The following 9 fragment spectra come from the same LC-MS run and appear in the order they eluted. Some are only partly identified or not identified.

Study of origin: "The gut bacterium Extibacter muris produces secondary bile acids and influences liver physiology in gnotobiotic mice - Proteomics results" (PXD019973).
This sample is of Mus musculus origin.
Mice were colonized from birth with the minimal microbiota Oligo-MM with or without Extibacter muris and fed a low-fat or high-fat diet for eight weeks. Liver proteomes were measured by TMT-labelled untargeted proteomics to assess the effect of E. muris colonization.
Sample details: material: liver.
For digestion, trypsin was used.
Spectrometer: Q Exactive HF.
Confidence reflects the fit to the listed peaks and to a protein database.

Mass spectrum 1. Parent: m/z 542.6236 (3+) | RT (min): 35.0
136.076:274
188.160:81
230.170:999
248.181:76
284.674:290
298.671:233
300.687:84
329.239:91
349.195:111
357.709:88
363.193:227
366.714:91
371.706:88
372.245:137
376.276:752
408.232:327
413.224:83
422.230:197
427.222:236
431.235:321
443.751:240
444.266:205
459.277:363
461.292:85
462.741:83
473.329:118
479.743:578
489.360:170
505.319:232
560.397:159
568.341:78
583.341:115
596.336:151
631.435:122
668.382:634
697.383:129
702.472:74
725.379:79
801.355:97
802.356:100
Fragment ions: 376.276: y_1 +K(+229.16), 505.319: y_2 +E, 668.382: y_3 +Y, 329.239: b_1 +(+229.16)-V, 444.266: b_2 +D, 300.687: b_3++ +R, 357.709: b_4++ +N, 422.230: b_5++ +E, 479.743: b_6++ +N(+0.98), 583.341: b_3-NH3, 697.383: b_4-NH3, 349.195: b_4-NH3++, 413.224: b_5-H2O++, 136.076: Y immonium, 230.170: intact tag
First choice: (+229.16)-VDRNEN(+0.98)YEK(+229.16) (prob. 0.99)

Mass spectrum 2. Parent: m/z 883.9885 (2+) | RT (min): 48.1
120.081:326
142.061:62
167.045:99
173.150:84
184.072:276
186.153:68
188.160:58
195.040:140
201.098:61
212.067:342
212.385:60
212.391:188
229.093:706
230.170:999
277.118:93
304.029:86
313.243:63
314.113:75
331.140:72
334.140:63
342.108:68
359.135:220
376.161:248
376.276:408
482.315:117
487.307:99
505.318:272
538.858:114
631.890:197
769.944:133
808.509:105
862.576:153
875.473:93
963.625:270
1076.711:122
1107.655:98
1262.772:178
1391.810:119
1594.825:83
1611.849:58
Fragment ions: 376.276: y_1 +K(+229.16), 505.318: y_2 +E, 862.576: y_3 +K(+229.16), 963.625: y_4 +T, 1076.711: y_5 +I, 538.858: y_5++, 1262.772: y_7 +GE, 631.890: y_7++, 1391.810: y_8 +E, 769.944: y_9++ +F, 229.093: b_2 +NN, 376.161: b_3 +F, 487.307: y_2-H2O, 212.067: b_2-NH3, 359.135: b_3-NH3, 201.098: a_2, 875.473: precursor-NH3++, 277.118: internal-FE, 334.140: internal-FEG, 120.081: F immonium, 230.170: intact tag
First choice: NNFEGEITK(+229.16)EK(+229.16) (prob. 0.99)

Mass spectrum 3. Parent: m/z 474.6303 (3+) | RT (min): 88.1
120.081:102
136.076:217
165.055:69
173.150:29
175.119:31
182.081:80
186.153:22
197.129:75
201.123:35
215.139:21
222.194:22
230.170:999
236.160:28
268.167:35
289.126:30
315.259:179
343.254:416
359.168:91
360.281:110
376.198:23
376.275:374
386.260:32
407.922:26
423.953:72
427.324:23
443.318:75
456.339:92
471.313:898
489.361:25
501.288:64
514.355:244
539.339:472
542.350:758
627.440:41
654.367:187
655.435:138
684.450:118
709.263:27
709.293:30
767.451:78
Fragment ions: 182.081: y_1 +Y, 539.339: y_2 +K(+229.16), 654.367: y_3 +D, 767.451: y_4 +L, 343.254: b_1 +(+229.16)-I, 471.313: b_2 +Q, 542.350: b_3 +A, 655.435: b_4 +L, 315.259: a_1, 443.318: a_2, 514.355: a_3, 627.440: a_4, 136.076: Y immonium, 230.170: intact tag
First choice: (+229.16)-IQALLDK(+229.16)Y (prob. 0.99)

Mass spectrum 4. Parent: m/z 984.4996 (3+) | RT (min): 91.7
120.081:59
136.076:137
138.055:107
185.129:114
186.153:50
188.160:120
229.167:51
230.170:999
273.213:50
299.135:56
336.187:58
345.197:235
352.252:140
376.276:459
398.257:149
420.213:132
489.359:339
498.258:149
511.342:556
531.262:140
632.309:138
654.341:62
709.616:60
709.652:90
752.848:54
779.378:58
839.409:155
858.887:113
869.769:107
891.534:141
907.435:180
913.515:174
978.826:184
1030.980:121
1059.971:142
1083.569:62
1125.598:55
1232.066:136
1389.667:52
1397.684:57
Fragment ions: 376.276: y_1 +K(+229.16), 489.359: y_2 +I, 891.534: y_6, 1125.598: y_8 +PD(+21.98), 869.769: y_21+++, 345.197: b_1 +(+229.16)-D, 531.262: b_3 +GE, 632.309: b_4 +T, 779.378: b_5 +F, 907.435: b_6 +Q, 1030.980: b_16++, 1232.066: b_20++, 978.826: precursor-NH3+++, 120.081: F immonium, 136.076: Y immonium, 230.170: intact tag
First choice: (+229.16)-DGETFQLMGLYGREPDLSSDIK(+229.16) with a sodium ion in place of a proton (+21.982 Da) (unlocalised) (prob. 0.40); alternatively other (prob. 0.60)

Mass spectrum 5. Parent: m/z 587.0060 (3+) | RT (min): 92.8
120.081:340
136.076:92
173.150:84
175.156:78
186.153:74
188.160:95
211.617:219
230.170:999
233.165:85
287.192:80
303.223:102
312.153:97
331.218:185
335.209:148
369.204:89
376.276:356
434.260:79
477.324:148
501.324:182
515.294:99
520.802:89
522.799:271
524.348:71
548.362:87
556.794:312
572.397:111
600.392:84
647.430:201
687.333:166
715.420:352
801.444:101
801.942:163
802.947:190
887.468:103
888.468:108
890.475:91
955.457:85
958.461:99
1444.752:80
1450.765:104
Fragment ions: none made
First choice: unassigned

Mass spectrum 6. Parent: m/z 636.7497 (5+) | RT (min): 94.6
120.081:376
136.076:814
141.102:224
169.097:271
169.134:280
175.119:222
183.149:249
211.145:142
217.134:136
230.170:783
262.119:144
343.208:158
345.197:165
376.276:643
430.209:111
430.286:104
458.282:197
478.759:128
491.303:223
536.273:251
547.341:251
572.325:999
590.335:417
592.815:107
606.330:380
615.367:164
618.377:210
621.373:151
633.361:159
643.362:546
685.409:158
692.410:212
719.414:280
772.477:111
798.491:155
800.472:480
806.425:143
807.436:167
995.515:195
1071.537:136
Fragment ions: 376.276: y_1 +K(+229.16), 491.303: y_2 +D, 606.330: y_3 +D, 719.414: y_4 +I, 345.197: b_1 +(+229.16)-D, 458.282: b_2 +I, 572.325: b_3 +N, 643.362: b_4 +A, 806.425: b_5 +Y, 430.286: a_2, 615.367: a_4, 183.149: internal-LP-CO, 211.145: internal-LP, 685.409: internal-PTEK(+229.16), 798.491: internal-PTEK(+229.16)L, 120.081: F immonium, 136.076: Y immonium, 230.170: intact tag
First choice: (+229.16)-DINAYN(+0.98)GETPTEK(+229.16)LPFPIIDDK(+229.16) via the M+1 peak (prob. 0.85); alternatively other (prob. 0.15)

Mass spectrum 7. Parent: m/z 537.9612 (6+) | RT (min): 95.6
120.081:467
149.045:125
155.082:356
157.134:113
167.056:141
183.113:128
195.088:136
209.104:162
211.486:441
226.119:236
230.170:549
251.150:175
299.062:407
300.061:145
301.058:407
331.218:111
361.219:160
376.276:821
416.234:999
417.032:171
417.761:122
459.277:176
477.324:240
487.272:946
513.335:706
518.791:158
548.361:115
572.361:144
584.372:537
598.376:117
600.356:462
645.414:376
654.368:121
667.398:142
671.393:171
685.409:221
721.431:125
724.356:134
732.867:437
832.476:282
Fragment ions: 376.276: y_1 +K(+229.16), 513.335: y_2 +H, 584.372: y_3 +A, 721.431: y_4 +H, 361.219: y_4++, 417.761: y_5++ +L, 518.791: y_7++ +SD, 654.368: y_10++ +SAL, 416.234: b_2 +(+229.16)-AD, 487.272: b_3 +A, 600.356: b_4 +L, 671.393: b_5 +A, 732.867: b_13++, 724.356: b_13-NH3++, 459.277: a_3, 572.361: a_4, 155.082: internal-PG, 195.088: internal-GH, 209.104: internal-HA, 226.119: internal-PGA, 251.150: internal-HL, 230.170: intact tag
First choice: (+229.16)-ADALANAAGHLDDLPGALSALSDLHAHK(+229.16) (prob. 0.90)

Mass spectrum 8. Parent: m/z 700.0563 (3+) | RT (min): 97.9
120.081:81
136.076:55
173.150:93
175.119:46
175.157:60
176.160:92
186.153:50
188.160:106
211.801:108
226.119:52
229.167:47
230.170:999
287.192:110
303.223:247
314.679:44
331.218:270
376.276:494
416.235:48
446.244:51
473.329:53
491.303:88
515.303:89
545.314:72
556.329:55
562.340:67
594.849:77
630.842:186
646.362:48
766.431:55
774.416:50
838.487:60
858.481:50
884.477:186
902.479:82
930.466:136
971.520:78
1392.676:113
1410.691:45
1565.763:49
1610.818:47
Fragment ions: 376.276: y_1 +K(+229.16), 491.303: y_2 +D, 562.340: y_3 +A, 838.487: y_5 +YL, 884.477: y_14++, 331.218: b_1 +(+229.16)-T, 556.329: b_4 +PAG, 545.314: y_3-NH3, 303.223: a_1, 226.119: internal-PAG, 136.076: Y immonium, 230.170: intact tag
First choice: (+229.16)-TPAGLQVLNDYLADK(+229.16) with a sodium ion in place of a proton (+21.982 Da) (unlocalised) (prob. 0.40); alternatively other (prob. 0.60)

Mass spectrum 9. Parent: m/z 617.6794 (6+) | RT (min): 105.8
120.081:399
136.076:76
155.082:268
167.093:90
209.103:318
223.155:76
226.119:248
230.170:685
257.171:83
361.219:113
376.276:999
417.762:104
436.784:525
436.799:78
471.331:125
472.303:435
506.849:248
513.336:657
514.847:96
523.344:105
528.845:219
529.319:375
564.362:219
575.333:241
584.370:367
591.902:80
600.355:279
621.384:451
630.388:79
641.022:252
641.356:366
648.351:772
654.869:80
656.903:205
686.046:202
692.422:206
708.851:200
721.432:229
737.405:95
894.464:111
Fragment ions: 376.276: y_1 +K(+229.16), 513.336: y_2 +H, 257.171: y_2++, 584.370: y_3 +A, 721.432: y_4 +H, 361.219: y_4++, 417.762: y_5++ +L, 575.333: y_8++ +LSD, 436.784: b_4++, 472.303: b_5++ +A, 528.845: b_6++ +L, 564.362: b_7++ +A, 621.384: b_8++ +N, 656.903: b_9++ +A, 692.422: b_10++ +A, 648.351: b_15+++, 686.046: b_16+++ +L, 737.405: b_18+++ +PG, 155.082: internal-PG, 209.103: internal-HA, 226.119: internal-PGA, 230.170: intact tag
First choice: (+229.16)-K(+229.16)VADALANAAGHLDDLPGALSALSDLHAHK(+229.16) + a sodium ion in place of a proton (+21.982 Da) (site open) (prob. 0.90)